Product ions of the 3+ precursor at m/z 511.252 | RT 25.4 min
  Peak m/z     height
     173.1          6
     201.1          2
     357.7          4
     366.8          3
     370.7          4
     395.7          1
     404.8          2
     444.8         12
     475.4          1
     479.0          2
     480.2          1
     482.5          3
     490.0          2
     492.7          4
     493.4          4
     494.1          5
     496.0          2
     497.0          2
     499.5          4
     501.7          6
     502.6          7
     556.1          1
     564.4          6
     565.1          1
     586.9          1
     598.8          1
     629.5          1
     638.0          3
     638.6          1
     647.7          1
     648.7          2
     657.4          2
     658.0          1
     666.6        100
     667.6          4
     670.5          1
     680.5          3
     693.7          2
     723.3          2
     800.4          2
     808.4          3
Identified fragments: 173.1 -> a2, 366.8 -> y6^2, 444.8 -> y11^3, 564.4 -> y9^2, 638.0 -> y10^2, 666.6 -> y11^2
Match: SLGFHEEEKDNVK, 0.99
Modified residues: none
Matched intensity: 60%
Taxon: Magallana gigas
Residues whose order the peaks leave open: S1-L2, H5-E7, E8-K13

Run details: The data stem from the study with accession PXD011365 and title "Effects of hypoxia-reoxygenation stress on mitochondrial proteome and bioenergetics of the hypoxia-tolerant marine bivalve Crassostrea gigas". The sample material stems from Magallana gigas. Conditions of this sample: material: gill mitochondria. Digest: trypsin. Which fragmentation method? CID. Low-resolution MS/MS; allow 0.5 m/z on fragment masses.